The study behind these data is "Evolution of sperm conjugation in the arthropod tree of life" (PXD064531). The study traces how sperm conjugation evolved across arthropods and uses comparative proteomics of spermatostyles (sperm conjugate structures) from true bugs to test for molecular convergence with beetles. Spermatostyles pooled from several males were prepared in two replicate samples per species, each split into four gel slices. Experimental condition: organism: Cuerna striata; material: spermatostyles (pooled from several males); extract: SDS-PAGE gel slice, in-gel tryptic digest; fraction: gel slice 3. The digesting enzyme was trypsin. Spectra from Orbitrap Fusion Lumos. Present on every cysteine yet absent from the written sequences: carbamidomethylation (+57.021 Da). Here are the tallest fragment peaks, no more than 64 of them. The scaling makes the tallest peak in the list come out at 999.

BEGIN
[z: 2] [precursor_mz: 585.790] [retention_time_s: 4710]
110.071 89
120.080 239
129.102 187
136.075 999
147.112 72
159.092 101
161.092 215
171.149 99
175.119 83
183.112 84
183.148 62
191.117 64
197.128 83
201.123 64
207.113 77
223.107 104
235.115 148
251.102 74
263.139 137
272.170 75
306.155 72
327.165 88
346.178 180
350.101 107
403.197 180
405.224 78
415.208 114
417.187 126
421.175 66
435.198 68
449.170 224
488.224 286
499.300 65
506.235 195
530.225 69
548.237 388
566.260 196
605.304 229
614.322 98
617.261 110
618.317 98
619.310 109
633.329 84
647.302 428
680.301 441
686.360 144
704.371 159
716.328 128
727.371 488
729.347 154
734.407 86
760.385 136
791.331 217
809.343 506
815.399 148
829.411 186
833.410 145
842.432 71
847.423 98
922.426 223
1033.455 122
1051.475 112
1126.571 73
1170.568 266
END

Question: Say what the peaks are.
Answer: 161.09 [y2 +AA], 346.18 [b3 +VVM(+15.99)], 548.24 [b5 +SD], 647.30 [b6 +V], 760.39 [b7 +L], 847.42 [b8 +S], 530.23 [b5-H2O], 829.41 [b8-H2O], 171.15 [a2], 619.31 [a6], 1170.57 [precursor], 350.10 [internal M(+15.99)SD], 449.17 [internal VM(+15.99)SD], 136.08 [immonium Y]

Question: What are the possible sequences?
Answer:
#1 VVM(+15.99)SDVLSYAA	firm, 99%

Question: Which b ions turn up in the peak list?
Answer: b3, b5, b6, b7 and b8.

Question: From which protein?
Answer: Cytosol aminopeptidase domain-containing protein (g.27273, A0A1B6GLC1, Cuerna arida), residues 281 to 291.

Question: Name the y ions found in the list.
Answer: y2.

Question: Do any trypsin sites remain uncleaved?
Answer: No missed sites.